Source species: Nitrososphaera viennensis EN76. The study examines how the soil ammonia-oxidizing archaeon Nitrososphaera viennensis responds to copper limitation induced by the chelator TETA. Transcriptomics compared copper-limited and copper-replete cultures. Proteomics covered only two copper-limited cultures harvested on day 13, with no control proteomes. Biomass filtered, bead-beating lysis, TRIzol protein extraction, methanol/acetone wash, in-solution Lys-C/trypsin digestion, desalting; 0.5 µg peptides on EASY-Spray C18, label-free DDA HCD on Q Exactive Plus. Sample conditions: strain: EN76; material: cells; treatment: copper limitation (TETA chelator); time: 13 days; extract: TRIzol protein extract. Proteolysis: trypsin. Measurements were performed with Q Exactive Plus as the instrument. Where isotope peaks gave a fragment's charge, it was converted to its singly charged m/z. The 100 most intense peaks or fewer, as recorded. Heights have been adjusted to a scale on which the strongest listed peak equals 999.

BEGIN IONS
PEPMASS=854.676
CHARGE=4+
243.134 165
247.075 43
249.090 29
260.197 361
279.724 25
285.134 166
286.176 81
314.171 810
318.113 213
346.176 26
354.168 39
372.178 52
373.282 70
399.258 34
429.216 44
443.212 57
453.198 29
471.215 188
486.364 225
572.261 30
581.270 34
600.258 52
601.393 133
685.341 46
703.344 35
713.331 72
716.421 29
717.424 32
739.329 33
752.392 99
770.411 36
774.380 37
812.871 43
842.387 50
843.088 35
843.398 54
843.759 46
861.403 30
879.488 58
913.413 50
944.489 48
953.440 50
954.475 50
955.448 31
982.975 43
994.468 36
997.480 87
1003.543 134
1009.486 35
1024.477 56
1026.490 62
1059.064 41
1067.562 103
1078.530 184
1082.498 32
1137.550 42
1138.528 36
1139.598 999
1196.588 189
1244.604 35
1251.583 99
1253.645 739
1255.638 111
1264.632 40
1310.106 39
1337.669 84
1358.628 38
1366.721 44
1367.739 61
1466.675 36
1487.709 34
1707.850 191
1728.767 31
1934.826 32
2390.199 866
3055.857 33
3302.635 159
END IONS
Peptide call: LAELEWFHPIQSSSASEHINPYYDDLLLK
Match confidence: almost certain
Chemical formula: C158H231N37O48
Theoretical neutral mass: 3414.6772 Da
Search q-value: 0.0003
Source protein: A-type ATP synthase subunit I (atpI, A0A060HN12)
Stretches of unproven order: A2-E3, L4-W6, P9-S12, S13-E17, P21-Y22, L28-K29
Peak assignments: int EL = 243.134, y2 = 260.197, int FH = 285.134, a3 = 286.176, b3 = 314.171, int ELE-H2O = 354.168, int ELE = 372.178, y3 = 373.282, int LEW = 429.216, int AELE = 443.212, int WFH = 471.215, y4 = 486.364, int EWFH = 600.258, y5 = 601.393, y6 = 716.421, y12^2+ = 752.392, y22^3+ = 843.088, y7 = 879.488, y17^2+ = 982.975, b8 = 1026.490, y9 = 1139.598, y10 = 1253.645, y23^2+ = 1337.669, y11 = 1366.721, y21 = 2390.199, y28 = 3302.635